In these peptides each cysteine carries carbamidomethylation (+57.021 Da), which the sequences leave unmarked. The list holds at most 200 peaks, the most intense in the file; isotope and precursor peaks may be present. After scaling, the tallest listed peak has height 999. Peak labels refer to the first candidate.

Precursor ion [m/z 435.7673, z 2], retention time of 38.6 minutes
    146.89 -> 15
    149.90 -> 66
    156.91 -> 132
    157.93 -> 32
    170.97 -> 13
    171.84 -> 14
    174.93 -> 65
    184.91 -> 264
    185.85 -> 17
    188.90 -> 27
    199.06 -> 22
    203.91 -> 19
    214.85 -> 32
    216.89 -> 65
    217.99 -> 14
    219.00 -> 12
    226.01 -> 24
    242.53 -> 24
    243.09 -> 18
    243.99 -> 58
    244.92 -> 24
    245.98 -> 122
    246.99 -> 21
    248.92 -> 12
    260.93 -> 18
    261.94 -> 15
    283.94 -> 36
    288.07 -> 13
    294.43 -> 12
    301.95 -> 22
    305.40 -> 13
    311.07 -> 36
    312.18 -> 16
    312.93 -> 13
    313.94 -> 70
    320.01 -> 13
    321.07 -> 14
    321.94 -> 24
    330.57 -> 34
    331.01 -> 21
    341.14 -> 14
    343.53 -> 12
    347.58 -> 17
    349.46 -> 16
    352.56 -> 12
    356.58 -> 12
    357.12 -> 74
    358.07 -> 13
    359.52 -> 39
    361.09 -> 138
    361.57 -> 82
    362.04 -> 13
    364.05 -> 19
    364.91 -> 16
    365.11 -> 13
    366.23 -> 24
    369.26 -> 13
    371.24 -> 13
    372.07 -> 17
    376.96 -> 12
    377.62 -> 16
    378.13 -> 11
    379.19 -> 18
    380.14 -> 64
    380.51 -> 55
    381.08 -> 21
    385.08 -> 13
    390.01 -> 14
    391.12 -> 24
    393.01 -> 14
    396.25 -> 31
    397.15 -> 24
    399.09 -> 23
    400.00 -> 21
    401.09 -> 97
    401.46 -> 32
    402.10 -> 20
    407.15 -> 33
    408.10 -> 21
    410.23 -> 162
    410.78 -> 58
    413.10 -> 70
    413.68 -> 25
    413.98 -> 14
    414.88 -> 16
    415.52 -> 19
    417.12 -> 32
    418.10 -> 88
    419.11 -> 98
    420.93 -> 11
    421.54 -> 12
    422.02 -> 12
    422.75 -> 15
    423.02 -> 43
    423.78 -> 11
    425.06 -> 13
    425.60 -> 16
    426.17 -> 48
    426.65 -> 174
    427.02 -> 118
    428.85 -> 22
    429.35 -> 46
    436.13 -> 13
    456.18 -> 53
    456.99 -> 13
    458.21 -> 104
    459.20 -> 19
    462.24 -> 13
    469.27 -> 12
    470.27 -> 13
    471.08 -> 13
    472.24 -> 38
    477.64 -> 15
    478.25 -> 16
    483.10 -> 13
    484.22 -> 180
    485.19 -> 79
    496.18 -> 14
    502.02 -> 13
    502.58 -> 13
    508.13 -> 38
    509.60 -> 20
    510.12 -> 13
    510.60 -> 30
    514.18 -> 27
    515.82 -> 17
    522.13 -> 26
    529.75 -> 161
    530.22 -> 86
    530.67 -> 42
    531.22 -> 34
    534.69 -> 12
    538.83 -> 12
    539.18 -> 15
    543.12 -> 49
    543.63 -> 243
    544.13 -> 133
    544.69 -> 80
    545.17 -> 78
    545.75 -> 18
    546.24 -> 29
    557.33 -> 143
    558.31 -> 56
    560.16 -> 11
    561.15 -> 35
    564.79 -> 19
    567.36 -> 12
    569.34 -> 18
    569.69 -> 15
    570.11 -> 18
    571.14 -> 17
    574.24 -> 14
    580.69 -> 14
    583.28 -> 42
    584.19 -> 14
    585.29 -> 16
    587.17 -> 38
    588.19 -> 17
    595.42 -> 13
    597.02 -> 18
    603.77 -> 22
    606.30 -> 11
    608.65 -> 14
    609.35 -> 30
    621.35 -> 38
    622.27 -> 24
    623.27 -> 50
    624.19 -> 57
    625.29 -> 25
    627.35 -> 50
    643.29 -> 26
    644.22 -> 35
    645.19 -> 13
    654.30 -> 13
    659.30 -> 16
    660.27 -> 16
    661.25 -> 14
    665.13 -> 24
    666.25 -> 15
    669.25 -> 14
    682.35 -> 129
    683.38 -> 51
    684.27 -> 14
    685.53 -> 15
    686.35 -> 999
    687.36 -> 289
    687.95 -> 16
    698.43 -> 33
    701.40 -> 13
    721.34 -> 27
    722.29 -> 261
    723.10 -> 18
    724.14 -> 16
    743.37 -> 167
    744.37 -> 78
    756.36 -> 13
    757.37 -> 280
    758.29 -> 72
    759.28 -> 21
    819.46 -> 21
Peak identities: 686.35 [y6] | 687.36 [y6+i] | 757.37 [y7] | 426.65 [prec-H2O^2] | 557.33 [y5] | 458.21 [y4] | 357.12 [y3] | 758.29 [y7+i] | 413.10 [b4] | 558.31 [y5+i] | 627.35 [b6] | 609.35 [b6-H2O] | 514.18 [b5] | 459.20 [y4+i] | 358.07 [y3+i]
Putative peptide: IAEVTLPK
Chance of being right: 0.99
Other possibilities: none in contention
Mass error: -2.5 ppm | Backbone bonds with an ion: 6 of 7 | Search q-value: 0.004 | Neutral mass: 869.520 Da | Termini: one end was not made by the enzyme

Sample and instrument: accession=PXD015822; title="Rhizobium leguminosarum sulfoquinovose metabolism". The sample material stems from Rhizobium cf. leguminosarum. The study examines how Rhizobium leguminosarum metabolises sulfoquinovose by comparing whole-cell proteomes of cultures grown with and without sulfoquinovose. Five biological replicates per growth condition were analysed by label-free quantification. Sample details: material: whole cell lysate; treatment: sulfoquinovose. Cleaved with trypsin. Recorded with CID fragmentation (instrument: LTQ Orbitrap Elite). Fragment masses are of low resolution, good to about 0.5 m/z.